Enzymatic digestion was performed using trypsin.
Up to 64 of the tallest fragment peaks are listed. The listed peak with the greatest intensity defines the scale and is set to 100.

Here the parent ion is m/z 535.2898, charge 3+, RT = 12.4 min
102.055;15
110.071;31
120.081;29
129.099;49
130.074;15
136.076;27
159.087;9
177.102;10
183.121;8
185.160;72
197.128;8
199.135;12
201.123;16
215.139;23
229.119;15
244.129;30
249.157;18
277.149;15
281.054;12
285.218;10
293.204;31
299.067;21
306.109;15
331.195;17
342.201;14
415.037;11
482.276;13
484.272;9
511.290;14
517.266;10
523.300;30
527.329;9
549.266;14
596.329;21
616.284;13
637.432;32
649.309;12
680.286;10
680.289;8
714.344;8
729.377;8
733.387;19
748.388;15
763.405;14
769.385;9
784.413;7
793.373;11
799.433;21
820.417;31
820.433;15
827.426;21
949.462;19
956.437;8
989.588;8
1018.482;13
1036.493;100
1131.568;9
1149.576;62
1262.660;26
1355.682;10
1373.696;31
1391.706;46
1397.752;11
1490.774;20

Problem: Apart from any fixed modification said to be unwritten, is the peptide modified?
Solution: No.

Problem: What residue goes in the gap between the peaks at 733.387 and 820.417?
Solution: The peaks are 87.030 apart, matching serine (S) with residue mass 87.032.

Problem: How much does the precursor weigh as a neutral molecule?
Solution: The m/z less the proton mass (1.00728), all multiplied by 3, is 1602.848 Da.

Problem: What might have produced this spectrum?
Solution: IVELLSESHNAHVR - 99%

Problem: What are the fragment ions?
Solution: 102.06 E immonium, 110.07 H immonium, 342.20 b3, 596.33 y5, 733.39 y6, 820.42 y7, 949.46 y8, 1018.48 y9-H2O, 1036.49 y9, 1131.57 y10-H2O, 1149.58 y10, 1262.66 y11, 1373.70 y12-H2O, 1391.71 y12, 1490.77 y13

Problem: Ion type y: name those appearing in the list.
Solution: y5, y6, y7, y8, y9, y10, y11, y12 and y13.

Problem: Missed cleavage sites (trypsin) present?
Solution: None were missed.

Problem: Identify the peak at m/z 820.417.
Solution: The ion y7 accounts for m/z 820.417: the last 7 residues (SHNAHVR), charge 1+.

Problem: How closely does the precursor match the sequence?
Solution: -0.1 ppm, based on a calculated m/z of 535.2899.